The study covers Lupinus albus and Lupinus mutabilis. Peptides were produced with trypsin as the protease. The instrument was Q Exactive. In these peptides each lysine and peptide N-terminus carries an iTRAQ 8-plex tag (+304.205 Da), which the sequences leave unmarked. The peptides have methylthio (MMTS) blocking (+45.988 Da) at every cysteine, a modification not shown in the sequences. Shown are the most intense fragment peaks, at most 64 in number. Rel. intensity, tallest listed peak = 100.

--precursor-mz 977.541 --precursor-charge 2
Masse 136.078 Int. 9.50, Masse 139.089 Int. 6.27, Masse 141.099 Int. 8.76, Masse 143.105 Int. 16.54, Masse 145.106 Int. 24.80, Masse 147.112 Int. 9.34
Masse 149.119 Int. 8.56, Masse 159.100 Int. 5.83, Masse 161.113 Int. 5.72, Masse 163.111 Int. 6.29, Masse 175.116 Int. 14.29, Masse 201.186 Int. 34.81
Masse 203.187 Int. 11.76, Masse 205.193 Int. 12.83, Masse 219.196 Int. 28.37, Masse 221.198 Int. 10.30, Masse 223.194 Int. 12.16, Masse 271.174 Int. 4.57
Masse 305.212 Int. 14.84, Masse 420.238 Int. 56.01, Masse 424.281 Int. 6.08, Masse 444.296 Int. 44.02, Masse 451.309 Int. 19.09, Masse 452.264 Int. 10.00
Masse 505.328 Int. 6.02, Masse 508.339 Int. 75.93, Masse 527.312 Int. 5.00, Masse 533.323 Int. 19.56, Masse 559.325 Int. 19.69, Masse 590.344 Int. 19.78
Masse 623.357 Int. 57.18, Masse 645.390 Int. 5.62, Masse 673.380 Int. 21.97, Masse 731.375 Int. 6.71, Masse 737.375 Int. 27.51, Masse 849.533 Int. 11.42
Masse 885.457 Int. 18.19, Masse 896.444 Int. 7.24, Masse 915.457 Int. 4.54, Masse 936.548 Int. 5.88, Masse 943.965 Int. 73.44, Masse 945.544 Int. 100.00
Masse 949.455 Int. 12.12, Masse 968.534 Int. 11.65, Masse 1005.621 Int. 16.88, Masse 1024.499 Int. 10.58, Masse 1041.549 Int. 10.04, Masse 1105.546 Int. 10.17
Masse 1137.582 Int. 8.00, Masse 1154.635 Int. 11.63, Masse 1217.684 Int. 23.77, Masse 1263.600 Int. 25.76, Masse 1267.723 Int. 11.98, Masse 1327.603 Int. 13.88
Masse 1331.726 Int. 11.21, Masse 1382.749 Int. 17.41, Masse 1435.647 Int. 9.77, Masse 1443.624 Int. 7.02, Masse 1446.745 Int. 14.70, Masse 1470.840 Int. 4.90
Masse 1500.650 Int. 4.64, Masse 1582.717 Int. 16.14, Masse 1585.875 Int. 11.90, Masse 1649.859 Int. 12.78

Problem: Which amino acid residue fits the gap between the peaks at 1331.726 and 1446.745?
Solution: Observed difference: 115.019. Matching residue: asparagine (N) with deamidation. Residue mass: 115.027.

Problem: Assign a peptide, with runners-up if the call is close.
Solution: {"DLGM[+15.9949]PDGVLIN[+0.9840]GK": "99%"}

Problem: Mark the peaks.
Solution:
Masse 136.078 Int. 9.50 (unknown), Masse 139.089 Int. 6.27 (unknown), Masse 141.099 Int. 8.76 (unknown), Masse 143.105 Int. 16.54 (unknown), Masse 145.106 Int. 24.80 (unknown), Masse 147.112 Int. 9.34 (unknown)
Masse 149.119 Int. 8.56 (unknown), Masse 159.100 Int. 5.83 (unknown), Masse 161.113 Int. 5.72 (unknown), Masse 163.111 Int. 6.29 (unknown), Masse 175.116 Int. 14.29 (unknown), Masse 201.186 Int. 34.81 (unknown)
Masse 203.187 Int. 11.76 (unknown), Masse 205.193 Int. 12.83 (unknown), Masse 219.196 Int. 28.37 (unknown), Masse 221.198 Int. 10.30 (unknown), Masse 223.194 Int. 12.16 (unknown), Masse 271.174 Int. 4.57 (unknown)
Masse 305.212 Int. 14.84 (cleaved tag), Masse 420.238 Int. 56.01 (b1), Masse 424.281 Int. 6.08 (unknown), Masse 444.296 Int. 44.02 (unknown), Masse 451.309 Int. 19.09 (unknown), Masse 452.264 Int. 10.00 (unknown)
Masse 505.328 Int. 6.02 (a2), Masse 508.339 Int. 75.93 (y2), Masse 527.312 Int. 5.00 (unknown), Masse 533.323 Int. 19.56 (b2), Masse 559.325 Int. 19.69 (unknown), Masse 590.344 Int. 19.78 (b3)
Masse 623.357 Int. 57.18 (unknown), Masse 645.390 Int. 5.62 (unknown), Masse 673.380 Int. 21.97 (b4-CH4SO), Masse 731.375 Int. 6.71 (unknown), Masse 737.375 Int. 27.51 (b4), Masse 849.533 Int. 11.42 (y5)
Masse 885.457 Int. 18.19 (b6-CH4SO), Masse 896.444 Int. 7.24 (unknown), Masse 915.457 Int. 4.54 (unknown), Masse 936.548 Int. 5.88 (unknown), Masse 943.965 Int. 73.44 (unknown), Masse 945.544 Int. 100.00 (precursor-CH4SO++)
Masse 949.455 Int. 12.12 (b6), Masse 968.534 Int. 11.65 (precursor-H2O++), Masse 1005.621 Int. 16.88 (y7), Masse 1024.499 Int. 10.58 (unknown), Masse 1041.549 Int. 10.04 (b8-CH4SO), Masse 1105.546 Int. 10.17 (b8)
Masse 1137.582 Int. 8.00 (unknown), Masse 1154.635 Int. 11.63 (b9-CH4SO), Masse 1217.684 Int. 23.77 (unknown), Masse 1263.600 Int. 25.76 (unknown), Masse 1267.723 Int. 11.98 (b10-CH4SO), Masse 1327.603 Int. 13.88 (unknown)
Masse 1331.726 Int. 11.21 (b10), Masse 1382.749 Int. 17.41 (b11-CH4SO), Masse 1435.647 Int. 9.77 (unknown), Masse 1443.624 Int. 7.02 (unknown), Masse 1446.745 Int. 14.70 (b11), Masse 1470.840 Int. 4.90 (y12-CH4SO)
Masse 1500.650 Int. 4.64 (unknown), Masse 1582.717 Int. 16.14 (unknown), Masse 1585.875 Int. 11.90 (unknown), Masse 1649.859 Int. 12.78 (unknown)

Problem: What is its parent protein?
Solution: Putative L-ascorbate oxidase (Lalb_Chr05g0225531, A0A6A4QJ57, Lupinus albus), residues 185 to 197; it is shared, with other genes numbering 3.